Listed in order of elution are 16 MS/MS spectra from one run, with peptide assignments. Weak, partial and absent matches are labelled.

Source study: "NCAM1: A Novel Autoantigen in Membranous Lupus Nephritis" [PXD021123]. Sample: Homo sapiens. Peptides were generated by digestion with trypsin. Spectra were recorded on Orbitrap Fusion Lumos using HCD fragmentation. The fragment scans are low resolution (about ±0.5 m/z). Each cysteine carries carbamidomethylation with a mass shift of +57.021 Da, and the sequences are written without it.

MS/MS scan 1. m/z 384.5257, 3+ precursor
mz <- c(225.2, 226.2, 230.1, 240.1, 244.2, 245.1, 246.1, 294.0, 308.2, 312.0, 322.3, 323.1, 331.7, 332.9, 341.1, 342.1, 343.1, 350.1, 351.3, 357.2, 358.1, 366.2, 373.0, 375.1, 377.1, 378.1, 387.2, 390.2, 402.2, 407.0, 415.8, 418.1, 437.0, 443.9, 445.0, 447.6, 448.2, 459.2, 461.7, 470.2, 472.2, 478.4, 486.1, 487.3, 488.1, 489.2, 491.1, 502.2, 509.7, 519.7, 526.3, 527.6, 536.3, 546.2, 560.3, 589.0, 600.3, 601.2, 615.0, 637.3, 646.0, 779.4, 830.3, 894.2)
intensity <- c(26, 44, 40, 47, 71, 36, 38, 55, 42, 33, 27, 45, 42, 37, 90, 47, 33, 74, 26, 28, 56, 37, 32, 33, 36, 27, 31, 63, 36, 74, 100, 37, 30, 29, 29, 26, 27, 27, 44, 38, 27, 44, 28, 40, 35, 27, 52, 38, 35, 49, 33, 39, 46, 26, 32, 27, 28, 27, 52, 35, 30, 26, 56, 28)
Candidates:
  LGSN[Deamidated]DKEIM[Oxidation]K [99%]
Error: +1.1 ppm | Protein match: Tubulointerstitial nephritis antigen-like (TINAGL1, Q9GZM7) | Protein's organism: Homo sapiens | Measured neutral mass: 1150.555 Da
Fragment annotation: 230.1 -> a3 | 294.0 -> y2 | 373.0 -> b4 or b7^2 | 390.2 -> y6^2 | 407.0 -> y3 | 447.6 -> y7^2 | 491.1 -> y8^2 | 519.7 -> y9^2 | 536.3 -> y4 | 779.4 -> y6 | 894.2 -> y7

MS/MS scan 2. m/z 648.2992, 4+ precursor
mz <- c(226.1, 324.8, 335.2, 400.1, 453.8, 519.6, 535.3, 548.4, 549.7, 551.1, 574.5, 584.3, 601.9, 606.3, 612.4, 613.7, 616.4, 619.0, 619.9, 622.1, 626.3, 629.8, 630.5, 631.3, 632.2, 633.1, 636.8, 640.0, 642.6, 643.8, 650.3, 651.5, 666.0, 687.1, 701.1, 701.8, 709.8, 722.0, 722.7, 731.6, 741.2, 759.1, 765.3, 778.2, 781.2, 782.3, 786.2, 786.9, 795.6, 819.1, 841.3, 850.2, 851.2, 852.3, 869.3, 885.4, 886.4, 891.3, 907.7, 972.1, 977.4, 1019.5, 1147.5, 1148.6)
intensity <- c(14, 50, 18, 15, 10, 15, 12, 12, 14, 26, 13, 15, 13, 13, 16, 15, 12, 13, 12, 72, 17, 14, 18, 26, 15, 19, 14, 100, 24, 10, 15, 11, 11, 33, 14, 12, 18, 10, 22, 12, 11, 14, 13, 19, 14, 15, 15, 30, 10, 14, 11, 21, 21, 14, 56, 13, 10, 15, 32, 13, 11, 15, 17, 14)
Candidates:
  AVASTVHNTHQPQAQ[Deamidated]QNEPSECR [25%]
  AVASTVHN[Deamidated]THQPQAQQNEPSECR [25%]
  AVASTVHNTHQPQ[Deamidated]AQQNEPSECR [15%]
  AVASTVHNTHQ[Deamidated]PQAQQNEPSECR [15%]
  other [20%]
The peaks do not settle the modification site.
Measured neutral mass: 2589.168 Da
Fragment annotation under the best match: 324.8 -> y5^2 | 335.2 -> y2 | 551.1 -> y4 | 622.1 -> b12^2 | 631.3 -> y5-NH3 | 722.0 -> b14^2 | 722.7 -> y12^2 | 786.9 -> y13^2 | 891.3 -> y7 | 907.7 -> b17^2 | 972.1 -> b18^2 | 1019.5 -> y8

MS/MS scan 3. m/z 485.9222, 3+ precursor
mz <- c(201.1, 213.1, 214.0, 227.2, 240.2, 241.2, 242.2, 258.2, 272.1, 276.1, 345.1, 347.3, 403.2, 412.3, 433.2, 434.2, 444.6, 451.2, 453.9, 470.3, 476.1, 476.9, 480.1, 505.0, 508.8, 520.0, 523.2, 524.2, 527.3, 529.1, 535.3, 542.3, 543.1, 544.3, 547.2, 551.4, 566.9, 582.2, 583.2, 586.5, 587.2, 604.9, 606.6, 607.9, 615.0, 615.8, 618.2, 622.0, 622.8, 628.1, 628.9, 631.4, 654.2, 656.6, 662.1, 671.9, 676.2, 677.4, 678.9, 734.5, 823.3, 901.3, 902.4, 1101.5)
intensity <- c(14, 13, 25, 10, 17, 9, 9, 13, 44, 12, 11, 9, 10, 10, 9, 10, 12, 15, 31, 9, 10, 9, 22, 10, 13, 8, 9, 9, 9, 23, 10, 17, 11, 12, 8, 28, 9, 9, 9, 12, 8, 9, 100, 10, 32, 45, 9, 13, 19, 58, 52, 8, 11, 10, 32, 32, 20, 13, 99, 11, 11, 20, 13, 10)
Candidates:
  LIQEAPK[Methyl]PECEK [75%]
  LIQEAPKPE[Methyl]CEK [5%]
  other [20%]
The peaks do not settle the modification site.
Measured neutral mass: 1454.745 Da
Fragment annotation under the best match: 227.2 -> b2 | 258.2 -> y2-H2O | 276.1 -> y2 | 403.2 -> y6^2 | 451.2 -> y7^2 | 480.1 -> precursor-H2O^3 | 551.4 -> y9^2 | 615.8 -> y10^2 | 662.1 -> y5 | 671.9 -> y11^2 | 901.3 -> y7 | 902.4 -> y7 iso1 | 1101.5 -> y9

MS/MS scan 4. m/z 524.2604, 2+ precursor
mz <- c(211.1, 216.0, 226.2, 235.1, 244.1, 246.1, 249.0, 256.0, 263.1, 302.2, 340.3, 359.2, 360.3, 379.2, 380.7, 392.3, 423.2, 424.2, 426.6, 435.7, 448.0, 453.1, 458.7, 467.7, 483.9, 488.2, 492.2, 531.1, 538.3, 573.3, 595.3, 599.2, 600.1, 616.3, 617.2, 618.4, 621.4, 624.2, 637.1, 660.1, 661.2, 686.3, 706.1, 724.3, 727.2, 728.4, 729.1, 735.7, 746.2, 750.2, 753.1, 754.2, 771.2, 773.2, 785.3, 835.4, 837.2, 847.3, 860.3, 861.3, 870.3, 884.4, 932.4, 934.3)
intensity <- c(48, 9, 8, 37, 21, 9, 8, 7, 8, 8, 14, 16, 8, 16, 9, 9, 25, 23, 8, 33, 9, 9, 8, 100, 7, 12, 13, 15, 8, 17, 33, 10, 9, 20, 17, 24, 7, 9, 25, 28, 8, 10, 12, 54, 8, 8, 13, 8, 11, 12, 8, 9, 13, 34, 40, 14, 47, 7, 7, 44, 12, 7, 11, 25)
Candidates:
  LPLEGN[Deamidated]TM[Oxidation]R [95%]
Error: -0.4 ppm | Protein match: Nidogen-1 (NID1, P14543) | Protein's organism: Homo sapiens | Measured neutral mass: 1046.506 Da
Fragment annotation: 211.1 -> b2 | 423.2 -> y3 | 453.1 -> b4 | 458.7 -> y8-H2O^2 | 467.7 -> y8^2 | 492.2 -> b5-H2O | 538.3 -> y4 | 595.3 -> y5 | 724.3 -> y6 | 837.2 -> y7 | 934.3 -> y8

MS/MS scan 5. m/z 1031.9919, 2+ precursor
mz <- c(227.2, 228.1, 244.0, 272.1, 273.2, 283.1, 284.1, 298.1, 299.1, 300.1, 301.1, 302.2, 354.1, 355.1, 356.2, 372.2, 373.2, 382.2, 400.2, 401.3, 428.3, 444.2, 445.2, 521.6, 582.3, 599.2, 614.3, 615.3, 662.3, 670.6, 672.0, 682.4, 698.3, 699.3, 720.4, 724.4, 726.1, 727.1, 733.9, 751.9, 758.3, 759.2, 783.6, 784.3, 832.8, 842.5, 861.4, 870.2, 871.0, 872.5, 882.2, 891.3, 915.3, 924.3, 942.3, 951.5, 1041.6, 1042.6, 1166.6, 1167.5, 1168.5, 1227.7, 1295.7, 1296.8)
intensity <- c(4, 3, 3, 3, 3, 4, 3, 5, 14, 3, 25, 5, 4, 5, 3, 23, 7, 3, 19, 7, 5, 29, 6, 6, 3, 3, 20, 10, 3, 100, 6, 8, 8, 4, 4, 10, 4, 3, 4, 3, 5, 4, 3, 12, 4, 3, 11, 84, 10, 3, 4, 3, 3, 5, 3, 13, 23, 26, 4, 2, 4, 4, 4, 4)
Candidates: none found
Measured neutral mass: 2061.969 Da

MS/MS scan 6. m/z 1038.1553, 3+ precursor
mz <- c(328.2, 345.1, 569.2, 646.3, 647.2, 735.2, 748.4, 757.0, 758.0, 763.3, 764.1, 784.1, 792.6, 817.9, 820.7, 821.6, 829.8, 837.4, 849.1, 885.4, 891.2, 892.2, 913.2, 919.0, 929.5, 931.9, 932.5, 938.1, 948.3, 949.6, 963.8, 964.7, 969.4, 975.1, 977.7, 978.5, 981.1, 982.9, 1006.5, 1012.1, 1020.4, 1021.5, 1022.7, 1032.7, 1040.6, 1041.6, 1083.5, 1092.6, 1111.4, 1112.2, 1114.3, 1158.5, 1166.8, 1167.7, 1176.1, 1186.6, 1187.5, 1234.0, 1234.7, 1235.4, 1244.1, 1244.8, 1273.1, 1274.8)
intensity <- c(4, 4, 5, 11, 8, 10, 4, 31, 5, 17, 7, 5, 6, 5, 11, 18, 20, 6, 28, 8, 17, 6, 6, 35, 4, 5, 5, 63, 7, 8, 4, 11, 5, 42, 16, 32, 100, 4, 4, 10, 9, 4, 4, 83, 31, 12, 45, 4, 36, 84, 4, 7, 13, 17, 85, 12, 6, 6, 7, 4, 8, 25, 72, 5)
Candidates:
  GDEGPIGHQGPIGQEGAP[Oxidation]GRP[Oxidation]GSP[Oxidation]GLP[Oxidation]GMP[Oxidation]GR [60%]
  GDEGPIGHQGPIGQEGAP[Oxidation]GRP[Oxidation]GSP[Oxidation]GLPGM[Oxidation]P[Oxidation]GR [10%]
  other [30%]
The peaks do not settle the modification site.
Measured neutral mass: 3111.444 Da
Fragment annotation under the best match: 328.2 -> y3-NH3 | 345.1 -> y3 | 569.2 -> b6 | 646.3 -> y6 | 757.0 -> y15^2 or b16-NH3^2 | 763.3 -> b8 | 764.1 -> b8 iso1 | 820.7 -> y17^2 | 829.8 -> y25^3 | 885.4 -> y18^2 | 891.2 -> b9 | 892.2 -> b9 iso1 | 919.0 -> y28^3 | 929.5 -> y9 | 938.1 -> y29^3 | 948.3 -> b10 | 949.6 -> y19^2 | 977.7 -> y20^2 | 981.1 -> y30^3 | 1020.4 -> b21^2 | 1083.5 -> y22^2 or b23-H2O^2 | 1092.6 -> b23^2 | 1111.4 -> y23^2 | 1158.5 -> b12 | 1166.8 -> y24-H2O^2 or y24-NH3^2 | 1176.1 -> y24^2 | 1186.6 -> y12 | 1187.5 -> y12 iso1 | 1234.0 -> b26^2 | 1244.1 -> y25^2 | 1273.1 -> y26^2

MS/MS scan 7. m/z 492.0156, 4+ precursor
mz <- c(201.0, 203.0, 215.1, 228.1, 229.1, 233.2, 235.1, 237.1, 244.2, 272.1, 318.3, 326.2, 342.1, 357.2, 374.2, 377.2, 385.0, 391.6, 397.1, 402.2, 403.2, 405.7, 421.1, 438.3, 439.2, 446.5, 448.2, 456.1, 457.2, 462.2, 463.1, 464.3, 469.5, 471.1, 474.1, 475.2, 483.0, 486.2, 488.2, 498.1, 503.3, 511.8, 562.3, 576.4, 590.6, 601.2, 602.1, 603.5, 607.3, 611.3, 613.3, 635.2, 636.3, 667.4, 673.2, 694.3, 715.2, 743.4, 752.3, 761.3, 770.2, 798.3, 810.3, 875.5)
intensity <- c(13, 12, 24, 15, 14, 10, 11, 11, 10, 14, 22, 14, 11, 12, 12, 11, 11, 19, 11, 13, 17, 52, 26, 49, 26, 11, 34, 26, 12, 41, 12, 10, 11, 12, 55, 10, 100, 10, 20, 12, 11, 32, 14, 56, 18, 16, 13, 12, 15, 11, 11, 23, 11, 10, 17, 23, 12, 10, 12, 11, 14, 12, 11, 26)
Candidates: not identified
Measured neutral mass: 1964.033 Da

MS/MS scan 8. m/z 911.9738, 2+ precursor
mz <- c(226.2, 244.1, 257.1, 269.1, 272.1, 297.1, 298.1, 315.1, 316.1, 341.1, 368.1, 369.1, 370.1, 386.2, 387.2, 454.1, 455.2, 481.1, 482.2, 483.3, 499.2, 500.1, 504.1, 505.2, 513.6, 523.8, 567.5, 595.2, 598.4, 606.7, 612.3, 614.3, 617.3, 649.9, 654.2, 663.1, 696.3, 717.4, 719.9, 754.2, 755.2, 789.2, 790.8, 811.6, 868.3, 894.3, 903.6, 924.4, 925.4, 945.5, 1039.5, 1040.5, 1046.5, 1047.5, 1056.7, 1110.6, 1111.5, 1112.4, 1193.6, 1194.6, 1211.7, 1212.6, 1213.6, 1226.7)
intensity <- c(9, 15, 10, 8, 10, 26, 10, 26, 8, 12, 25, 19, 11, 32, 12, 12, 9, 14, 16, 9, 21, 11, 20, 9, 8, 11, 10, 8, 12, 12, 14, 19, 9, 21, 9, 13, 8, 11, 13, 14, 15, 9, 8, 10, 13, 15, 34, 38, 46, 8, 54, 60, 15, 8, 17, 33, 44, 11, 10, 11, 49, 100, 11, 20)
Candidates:
  ENAALLTAN[Deamidated]GLHLSQNR [98%]
Error: -0.2 ppm | Protein match: Synaptopodin (SYNPO, Q8N3V7) | Protein's organism: Homo sapiens | Measured neutral mass: 1821.933 Da
Fragment annotation: 244.1 -> b2 | 272.1 -> y2-NH3 | 297.1 -> b3-H2O | 315.1 -> b3 | 368.1 -> b4-H2O | 386.2 -> b4 | 481.1 -> b5-H2O | 482.2 -> b5-NH3 | 499.2 -> b5 | 504.1 -> y4 | 595.2 -> b6-NH3 | 612.3 -> b6 | 617.3 -> y5 | 663.1 -> y12^2 | 696.3 -> b7-NH3 | 924.4 -> y8 | 1039.5 -> y9 | 1110.6 -> y10 | 1193.6 -> y11-H2O | 1194.6 -> y11-NH3 | 1211.7 -> y11

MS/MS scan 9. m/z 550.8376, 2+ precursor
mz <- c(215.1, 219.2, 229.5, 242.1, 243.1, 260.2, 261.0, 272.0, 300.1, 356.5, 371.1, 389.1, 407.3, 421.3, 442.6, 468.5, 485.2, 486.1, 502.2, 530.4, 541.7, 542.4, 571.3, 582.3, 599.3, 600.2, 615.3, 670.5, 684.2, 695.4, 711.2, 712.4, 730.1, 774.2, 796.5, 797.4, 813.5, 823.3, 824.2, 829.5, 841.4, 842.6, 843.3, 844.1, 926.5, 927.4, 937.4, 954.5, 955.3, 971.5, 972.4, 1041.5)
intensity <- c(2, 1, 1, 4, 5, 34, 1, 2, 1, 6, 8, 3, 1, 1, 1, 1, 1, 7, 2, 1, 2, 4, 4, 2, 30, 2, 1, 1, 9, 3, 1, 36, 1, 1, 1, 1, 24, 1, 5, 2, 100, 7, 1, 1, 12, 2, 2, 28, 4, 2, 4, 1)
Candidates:
  IKDKNEILK [60%]
  other [40%]
Measured neutral mass: 1099.661 Da
Fragment annotation: 260.2 -> y2 | 541.7 -> precursor-H2O^2 | 571.3 -> a5 | 599.3 -> b5 | 600.2 -> b5 iso1 | 813.5 -> a7 | 841.4 -> b7 | 842.6 -> b7 iso1 | 926.5 -> a8 | 937.4 -> b8-NH3 | 954.5 -> b8

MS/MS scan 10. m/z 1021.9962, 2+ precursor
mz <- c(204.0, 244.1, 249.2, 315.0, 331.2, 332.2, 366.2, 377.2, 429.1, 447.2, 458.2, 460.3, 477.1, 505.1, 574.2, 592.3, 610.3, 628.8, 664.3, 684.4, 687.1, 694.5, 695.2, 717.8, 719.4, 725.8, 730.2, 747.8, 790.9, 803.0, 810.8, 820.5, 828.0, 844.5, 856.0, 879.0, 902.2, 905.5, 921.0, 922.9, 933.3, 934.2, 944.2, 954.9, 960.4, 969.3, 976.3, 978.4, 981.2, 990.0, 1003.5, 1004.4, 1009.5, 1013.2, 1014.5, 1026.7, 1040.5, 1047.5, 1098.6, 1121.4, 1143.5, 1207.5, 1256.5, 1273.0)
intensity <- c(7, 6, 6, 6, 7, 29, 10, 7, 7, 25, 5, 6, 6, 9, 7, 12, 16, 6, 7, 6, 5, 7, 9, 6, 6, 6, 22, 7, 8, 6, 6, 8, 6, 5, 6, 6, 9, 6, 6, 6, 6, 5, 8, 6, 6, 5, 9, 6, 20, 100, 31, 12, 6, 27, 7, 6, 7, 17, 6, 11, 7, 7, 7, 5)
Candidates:
  ITFRPDSADGM[Oxidation]LLYN[Deamidated]GQK [80%]
  other [20%]
Measured neutral mass: 2041.978 Da
Fragment annotation: 332.2 -> y3 | 429.1 -> y4-H2O | 447.2 -> y4 | 592.3 -> y5-H2O | 610.3 -> y5 | 730.2 -> b6 | 1003.5 -> b9 | 1004.4 -> b9 iso1 | 1013.2 -> precursor-H2O^2 | 1040.5 -> y9 | 1207.5 -> b11

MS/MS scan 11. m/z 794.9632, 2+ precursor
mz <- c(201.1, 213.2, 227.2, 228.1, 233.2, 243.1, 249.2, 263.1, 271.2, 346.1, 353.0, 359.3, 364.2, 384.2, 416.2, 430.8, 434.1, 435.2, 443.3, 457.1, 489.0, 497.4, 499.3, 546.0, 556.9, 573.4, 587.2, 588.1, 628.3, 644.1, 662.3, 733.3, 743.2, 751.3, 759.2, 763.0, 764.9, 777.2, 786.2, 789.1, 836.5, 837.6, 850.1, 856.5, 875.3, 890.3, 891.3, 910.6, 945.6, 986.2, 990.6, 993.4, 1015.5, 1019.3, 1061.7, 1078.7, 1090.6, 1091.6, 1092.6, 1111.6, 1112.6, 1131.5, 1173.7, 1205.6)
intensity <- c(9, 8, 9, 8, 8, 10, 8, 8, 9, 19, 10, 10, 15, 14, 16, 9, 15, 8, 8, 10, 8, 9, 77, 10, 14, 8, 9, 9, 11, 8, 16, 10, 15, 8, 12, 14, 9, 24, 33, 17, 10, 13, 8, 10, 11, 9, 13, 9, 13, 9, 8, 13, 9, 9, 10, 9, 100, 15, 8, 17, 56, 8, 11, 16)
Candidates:
  AGK[Methyl]LDPHLVLDQLR [85%]
  other [15%]
Error: +1.4 ppm | Measured neutral mass: 1587.912 Da
Fragment annotation: 243.1 -> a3 | 271.2 -> b3 | 384.2 -> b4 | 416.2 -> y3 | 497.4 -> y8^2 | 499.3 -> b5 | 546.0 -> y9^2 | 733.3 -> b7 | 786.2 -> precursor-H2O^2 | 856.5 -> y7 | 945.6 -> b9 | 993.4 -> y8 | 1090.6 -> y9 | 1091.6 -> y9 iso1 | 1173.7 -> b11 | 1205.6 -> y10

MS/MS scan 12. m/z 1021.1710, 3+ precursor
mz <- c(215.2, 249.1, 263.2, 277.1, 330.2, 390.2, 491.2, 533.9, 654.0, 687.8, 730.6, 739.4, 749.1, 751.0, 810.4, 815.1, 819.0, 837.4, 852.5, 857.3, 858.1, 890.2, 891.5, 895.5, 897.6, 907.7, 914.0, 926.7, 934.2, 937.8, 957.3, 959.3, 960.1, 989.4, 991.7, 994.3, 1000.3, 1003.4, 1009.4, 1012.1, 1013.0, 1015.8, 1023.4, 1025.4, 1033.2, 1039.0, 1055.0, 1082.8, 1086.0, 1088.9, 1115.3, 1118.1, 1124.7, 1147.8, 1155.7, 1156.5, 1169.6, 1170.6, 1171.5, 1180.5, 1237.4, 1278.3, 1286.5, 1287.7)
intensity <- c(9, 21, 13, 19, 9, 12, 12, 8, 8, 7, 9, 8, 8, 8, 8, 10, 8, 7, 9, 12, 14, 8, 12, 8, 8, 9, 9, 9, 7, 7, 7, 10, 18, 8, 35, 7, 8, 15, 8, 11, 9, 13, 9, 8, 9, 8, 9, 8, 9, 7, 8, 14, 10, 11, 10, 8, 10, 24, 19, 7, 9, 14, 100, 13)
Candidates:
  YILTPGGLAEQPGQAEHQPESPLN[Deamidated]ETQR [25%]
  YILTPGGLAEQPGQAEHQPESPLNETQ[Deamidated]R [20%]
  YILTPGGLAEQPGQAEHQ[Deamidated]PESPLNETQR [20%]
  YILTPGGLAEQPGQAEHQPESPLNETQR as its M+1 isotope [10%]
  other [25%]
Measured neutral mass: 3060.491 Da
Fragment annotation under the best match: 249.1 -> a2 | 277.1 -> b2 | 390.2 -> b3 | 491.2 -> b4 | 819.0 -> y14^2 | 891.5 -> y25^3 | 960.1 -> y17^2 | 994.3 -> b19^2 | 1088.9 -> y19^2 | 1171.5 -> y10 | 1180.5 -> y21^2 | 1237.4 -> y23^2 | 1286.5 -> y24^2

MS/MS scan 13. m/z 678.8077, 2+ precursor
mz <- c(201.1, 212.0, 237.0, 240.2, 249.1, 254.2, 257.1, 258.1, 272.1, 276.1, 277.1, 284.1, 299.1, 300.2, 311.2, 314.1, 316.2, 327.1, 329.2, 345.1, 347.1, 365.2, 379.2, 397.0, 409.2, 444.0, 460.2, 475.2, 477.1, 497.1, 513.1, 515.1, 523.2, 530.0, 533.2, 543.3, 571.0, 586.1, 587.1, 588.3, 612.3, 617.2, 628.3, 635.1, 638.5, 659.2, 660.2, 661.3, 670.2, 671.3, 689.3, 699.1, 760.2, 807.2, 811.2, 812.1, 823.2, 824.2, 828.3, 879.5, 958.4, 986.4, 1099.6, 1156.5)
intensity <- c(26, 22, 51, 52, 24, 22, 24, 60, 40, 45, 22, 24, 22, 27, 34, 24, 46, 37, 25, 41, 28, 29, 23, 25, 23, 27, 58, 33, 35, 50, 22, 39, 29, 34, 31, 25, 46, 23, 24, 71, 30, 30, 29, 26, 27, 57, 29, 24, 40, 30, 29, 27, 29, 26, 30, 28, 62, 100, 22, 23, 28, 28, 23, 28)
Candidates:
  ADASSTPSFQQAF [35%]
  other [65%]
Measured neutral mass: 1355.601 Da
Fragment annotation: 237.0 -> y2 | 240.2 -> b3-H2O | 258.1 -> b3 | 327.1 -> b4-H2O | 345.1 -> b4 | 347.1 -> y3-H2O | 365.2 -> y3 | 475.2 -> y4-H2O | 533.2 -> b6 | 612.3 -> b7-H2O | 670.2 -> precursor-H2O^2 | 699.1 -> b8-H2O | 807.2 -> y7-NH3 | 824.2 -> y7 | 1099.6 -> y10

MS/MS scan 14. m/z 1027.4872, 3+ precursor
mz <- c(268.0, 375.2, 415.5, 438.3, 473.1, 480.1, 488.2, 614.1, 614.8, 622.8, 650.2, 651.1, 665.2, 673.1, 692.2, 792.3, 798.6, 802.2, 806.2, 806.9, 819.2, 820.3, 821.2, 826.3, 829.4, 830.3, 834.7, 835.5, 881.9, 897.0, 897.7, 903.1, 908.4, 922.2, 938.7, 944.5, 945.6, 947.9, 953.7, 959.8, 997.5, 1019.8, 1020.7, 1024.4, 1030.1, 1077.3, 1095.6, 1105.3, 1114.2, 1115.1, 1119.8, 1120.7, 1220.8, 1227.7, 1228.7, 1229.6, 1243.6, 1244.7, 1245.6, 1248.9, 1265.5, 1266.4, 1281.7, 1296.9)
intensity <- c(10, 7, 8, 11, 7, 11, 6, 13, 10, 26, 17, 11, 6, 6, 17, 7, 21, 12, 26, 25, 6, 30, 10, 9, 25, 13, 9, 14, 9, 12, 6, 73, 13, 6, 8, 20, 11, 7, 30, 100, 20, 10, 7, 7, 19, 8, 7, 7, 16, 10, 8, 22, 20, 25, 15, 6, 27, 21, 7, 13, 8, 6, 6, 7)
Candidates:
  GFP[Oxidation]GP[Oxidation]PGPDGLPGSM[Oxidation]GPP[Oxidation]GTP[Oxidation]SVDHGFLVTR [10%]
  GFP[Oxidation]GP[Oxidation]PGPDGLPGSM[Oxidation]GP[Oxidation]P[Oxidation]GTPSVDHGFLVTR [10%]
  GFP[Oxidation]GPP[Oxidation]GPDGLPGSM[Oxidation]GP[Oxidation]PGTP[Oxidation]SVDHGFLVTR [5%]
  other [75%]
The peaks do not settle the modification site.
Measured neutral mass: 3079.440 Da
Fragment annotation under the best match: 415.5 -> y7^2 | 473.1 -> y8^2 | 673.1 -> y12^2 | 692.2 -> y6 | 806.9 -> y15^2 | 829.4 -> y7 | 830.3 -> y7 iso1 | 834.7 -> y16^2 | 903.1 -> y27^3 | 908.4 -> y17^2 | 944.5 -> y8 | 945.6 -> y8 iso1 | 959.8 -> y29^3 | 1019.8 -> b22^2 or y20-H2O^2 | 1024.4 -> b11 | 1114.2 -> y22^2 | 1243.6 -> y11 | 1244.7 -> y11 iso1 | 1248.9 -> y25^2 | 1265.5 -> b14 | 1266.4 -> b14 iso1

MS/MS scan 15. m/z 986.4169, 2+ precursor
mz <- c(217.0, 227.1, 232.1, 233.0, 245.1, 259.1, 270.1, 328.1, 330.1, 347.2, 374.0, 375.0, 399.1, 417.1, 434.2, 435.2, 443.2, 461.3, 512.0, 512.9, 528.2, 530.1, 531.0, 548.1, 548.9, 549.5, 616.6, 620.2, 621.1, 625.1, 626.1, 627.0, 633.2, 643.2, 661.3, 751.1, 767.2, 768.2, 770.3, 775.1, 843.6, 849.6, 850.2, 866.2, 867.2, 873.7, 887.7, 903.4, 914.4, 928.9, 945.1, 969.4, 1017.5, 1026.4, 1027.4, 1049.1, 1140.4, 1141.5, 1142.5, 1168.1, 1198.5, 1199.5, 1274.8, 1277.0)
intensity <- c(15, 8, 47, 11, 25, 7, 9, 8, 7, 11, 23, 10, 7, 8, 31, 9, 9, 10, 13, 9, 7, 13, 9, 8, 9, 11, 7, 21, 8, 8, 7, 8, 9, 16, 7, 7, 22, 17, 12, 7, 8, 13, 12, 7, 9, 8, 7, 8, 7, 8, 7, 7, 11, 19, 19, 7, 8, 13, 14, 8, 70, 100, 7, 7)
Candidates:
  DEESSLLGDCVFADSN[Deamidated]GR [98%]
Error: +1.5 ppm | Protein match: Secretory phospholipase A2 receptor (PLA2R1, Q13018) | Protein's organism: Homo sapiens | Measured neutral mass: 1970.819 Da
Fragment annotation: 217.0 -> a2 | 227.1 -> b2-H2O | 232.1 -> y2 | 245.1 -> b2 | 330.1 -> y3-NH3 | 347.2 -> y3 | 374.0 -> b3 | 417.1 -> y4-NH3 | 434.2 -> y4 | 435.2 -> y4 iso1 | 443.2 -> b4-H2O | 461.3 -> b4 | 530.1 -> b5-H2O | 548.1 -> b5 | 620.2 -> y6 | 621.1 -> y6 iso1 | 633.2 -> a6 | 643.2 -> b6-H2O | 661.3 -> b6 | 767.2 -> y7 | 866.2 -> y8 | 928.9 -> y17^2 | 1026.4 -> y9 | 1141.5 -> y10 | 1198.5 -> y11

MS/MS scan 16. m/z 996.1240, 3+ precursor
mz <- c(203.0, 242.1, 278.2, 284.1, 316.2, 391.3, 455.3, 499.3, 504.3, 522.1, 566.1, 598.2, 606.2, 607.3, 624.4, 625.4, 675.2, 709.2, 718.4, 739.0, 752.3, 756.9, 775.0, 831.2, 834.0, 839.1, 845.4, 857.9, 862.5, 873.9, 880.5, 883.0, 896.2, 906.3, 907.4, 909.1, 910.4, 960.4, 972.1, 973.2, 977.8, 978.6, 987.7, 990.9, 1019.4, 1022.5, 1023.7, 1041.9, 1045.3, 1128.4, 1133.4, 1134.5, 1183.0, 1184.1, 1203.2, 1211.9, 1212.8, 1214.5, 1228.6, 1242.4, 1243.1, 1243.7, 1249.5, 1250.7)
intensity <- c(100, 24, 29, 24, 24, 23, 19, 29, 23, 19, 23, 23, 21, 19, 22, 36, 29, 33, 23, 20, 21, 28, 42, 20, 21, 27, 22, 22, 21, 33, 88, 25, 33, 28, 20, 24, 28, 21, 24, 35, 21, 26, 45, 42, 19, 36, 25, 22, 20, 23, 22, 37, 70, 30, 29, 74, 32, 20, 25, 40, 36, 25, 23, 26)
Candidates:
  GPEGPQGP[Oxidation]P[Oxidation]GHQGPP[Oxidation]GP[Oxidation]DECEILDIIMK [40%]
  GPEGP[Oxidation]QGPP[Oxidation]GHQGPP[Oxidation]GP[Oxidation]DECEILDIIMK [15%]
  GPEGPQGP[Oxidation]P[Oxidation]GHQGP[Oxidation]P[Oxidation]GPDECEILDIIMK [10%]
  other [35%]
The peaks do not settle the modification site.
Measured neutral mass: 2985.350 Da
Fragment annotation under the best match: 278.2 -> y2 | 284.1 -> b3 | 391.3 -> y3 | 504.3 -> y4 | 522.1 -> b11^2 | 566.1 -> b6 | 606.2 -> b7-NH3 | 718.4 -> b8-H2O | 775.0 -> y13^2 | 831.2 -> y14^2 or b9-H2O | 845.4 -> y7 | 862.5 -> b18^2 | 883.0 -> y24^3 | 906.3 -> b10 | 907.4 -> b10 iso1 | 1128.4 -> b22^2 | 1134.5 -> y9 | 1228.6 -> b13 | 1242.4 -> b24^2